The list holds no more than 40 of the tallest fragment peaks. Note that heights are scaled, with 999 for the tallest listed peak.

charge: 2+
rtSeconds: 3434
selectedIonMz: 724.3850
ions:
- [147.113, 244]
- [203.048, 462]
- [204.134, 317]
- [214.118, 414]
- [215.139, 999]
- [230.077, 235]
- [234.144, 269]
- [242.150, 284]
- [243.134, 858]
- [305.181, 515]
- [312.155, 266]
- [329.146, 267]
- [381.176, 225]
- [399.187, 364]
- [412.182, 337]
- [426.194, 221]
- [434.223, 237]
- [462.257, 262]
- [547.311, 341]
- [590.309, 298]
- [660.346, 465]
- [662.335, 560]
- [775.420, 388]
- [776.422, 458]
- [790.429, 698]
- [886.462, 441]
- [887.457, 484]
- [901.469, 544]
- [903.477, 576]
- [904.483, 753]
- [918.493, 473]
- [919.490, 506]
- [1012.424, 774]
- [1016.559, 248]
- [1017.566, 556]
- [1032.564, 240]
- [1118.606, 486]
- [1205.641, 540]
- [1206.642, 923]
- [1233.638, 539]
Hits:
#1 IESSIQSLQDLSK [99%]
Chemical formula: C61H106N16O24
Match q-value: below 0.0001
Taxon: Mus musculus
Order not shown by the fragments: I1-E2, S4-I5, S7-L8, D10-L11
Annotated peaks:
147.113: y1+
215.139: a2+
234.144: y2+
243.134: b2+
312.155: b3-H2O+
399.187: b4-H2O+
462.257: y4+
590.309: y5+
790.429: y7+
901.469: y8-NH3+
918.493: y8+
919.490: y8+ M+1
1118.606: y10+
1205.641: y11+
Another precursor seems to contribute: VNDTIQIDLETGK (2+), giving y2+ 204.134, b2+ 214.118, y3+ 305.181, b3+ 329.146, y4+ 434.223, y5+ 547.311, y6+ 662.335, y7+ 775.420, y8+ 903.477, y9+ 1016.559

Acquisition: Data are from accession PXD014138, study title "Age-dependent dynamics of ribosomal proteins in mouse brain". The analysed material came from Mus musculus. The proteins underwent trypsin digestion. What were the spectra measured on? Orbitrap Fusion.